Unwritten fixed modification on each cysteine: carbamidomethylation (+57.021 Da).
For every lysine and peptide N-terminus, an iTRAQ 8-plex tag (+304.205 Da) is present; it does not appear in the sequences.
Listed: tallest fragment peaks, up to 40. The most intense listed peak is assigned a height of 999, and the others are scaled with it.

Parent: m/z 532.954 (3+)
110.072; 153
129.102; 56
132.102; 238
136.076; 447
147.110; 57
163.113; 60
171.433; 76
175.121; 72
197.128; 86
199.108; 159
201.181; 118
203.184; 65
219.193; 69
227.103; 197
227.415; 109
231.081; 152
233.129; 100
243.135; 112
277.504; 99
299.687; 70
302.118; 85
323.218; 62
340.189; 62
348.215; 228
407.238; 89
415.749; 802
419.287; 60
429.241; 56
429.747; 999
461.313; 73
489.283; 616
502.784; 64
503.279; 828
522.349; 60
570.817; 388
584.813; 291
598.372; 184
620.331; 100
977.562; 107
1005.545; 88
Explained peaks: 132.102 is y1 +L; 461.313 is b1 +R; 598.372 is b2 +H; 299.687 is b2++; 348.215 is b3++ +P; 429.747 is b4++ +Y; 1005.545 is b5 +F; 503.279 is b5++; 584.813 is b6++ +Y; 620.331 is b7++ +A; 243.135 is y2-H2O; 340.189 is y3-H2O; 977.562 is a5; 199.108 is int. PE-CO; 227.103 is int. PE; 110.072 is imm H; 136.076 is imm Y
Leading candidate: RHPYFYAPEL
Confidence: almost certain, 99%
Elemental formula: C70[13C]7H109N18[15N]O18; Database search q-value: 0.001; Termini: one end was not made by the enzyme

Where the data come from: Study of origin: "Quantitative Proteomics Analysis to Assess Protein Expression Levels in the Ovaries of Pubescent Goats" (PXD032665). Source organism: Capra hircus. Proteolysis was carried out with trypsin. Which instrument? Q Exactive HF.